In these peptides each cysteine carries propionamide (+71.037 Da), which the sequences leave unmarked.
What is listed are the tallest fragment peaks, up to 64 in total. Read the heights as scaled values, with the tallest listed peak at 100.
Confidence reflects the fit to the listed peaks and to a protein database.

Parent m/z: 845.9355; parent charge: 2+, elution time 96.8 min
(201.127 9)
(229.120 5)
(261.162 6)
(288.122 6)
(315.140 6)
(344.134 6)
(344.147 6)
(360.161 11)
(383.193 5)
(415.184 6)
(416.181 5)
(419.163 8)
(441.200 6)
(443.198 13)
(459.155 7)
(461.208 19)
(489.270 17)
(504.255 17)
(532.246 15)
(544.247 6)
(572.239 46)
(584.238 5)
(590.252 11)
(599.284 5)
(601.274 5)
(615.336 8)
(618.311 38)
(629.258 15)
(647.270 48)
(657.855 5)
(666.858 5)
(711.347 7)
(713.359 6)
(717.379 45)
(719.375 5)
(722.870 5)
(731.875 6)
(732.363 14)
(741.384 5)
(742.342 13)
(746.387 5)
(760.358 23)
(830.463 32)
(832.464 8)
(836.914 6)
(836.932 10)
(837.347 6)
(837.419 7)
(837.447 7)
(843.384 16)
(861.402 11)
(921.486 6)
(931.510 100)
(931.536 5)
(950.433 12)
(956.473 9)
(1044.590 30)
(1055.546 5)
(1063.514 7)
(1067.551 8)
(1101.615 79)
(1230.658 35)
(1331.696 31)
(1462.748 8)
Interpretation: DIMTEGITIVEDINK
How sure: firm, 99%
Molecular formula: C72H123N17O27S | Error: +4.1 ppm | Bond coverage: 10 of 14 | Protein: Syntaxin-binding protein 1 (STXBP1, P61764) | Residues: 49-63 | Taxon: Homo sapiens | Neutral mass: 1689.856 Da | Specificity: one end was not made by the enzyme
Marked peaks:
- y4+, 489.270
- y5+ +E, 618.311
- y6+ +V, 717.379
- y7+ +I, 830.463
- y8+ +T, 931.510
- y9+ +I, 1044.590
- y10+ +G, 1101.615
- y11+ +E, 1230.658
- y12+ +T, 1331.696
- y13+ +M, 1462.748
- y13++, 731.875
- b2+ +DI, 229.120
- b3+ +M, 360.161
- b4+ +T, 461.208
- b5+ +E, 590.252
- b6+ +G, 647.270
- b7+ +I, 760.358
- b8+ +T, 861.402
- y13-H2O++, 722.870
- b4-H2O+, 443.198
- b5-H2O+, 572.239
- b6-H2O+, 629.258
- b7-H2O+, 742.342
- b8-H2O+, 843.384
- b9-H2O+, 956.473
- b10-H2O+, 1055.546
- a2+, 201.127
- a7+, 732.363
- precursor-H2O++, 836.932
- precursor-NH3++, 837.419
- int VED, 344.147
- int MTEG, 419.163

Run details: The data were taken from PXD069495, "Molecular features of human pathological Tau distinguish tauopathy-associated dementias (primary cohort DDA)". Sample from Homo sapiens. The sample: material: cerebral cortex; clinical group: chronic traumatic encephalopathy; extract: sarkosyl-insoluble fraction. The protease used was trypsin. Acquisition instrument: timsTOF Pro.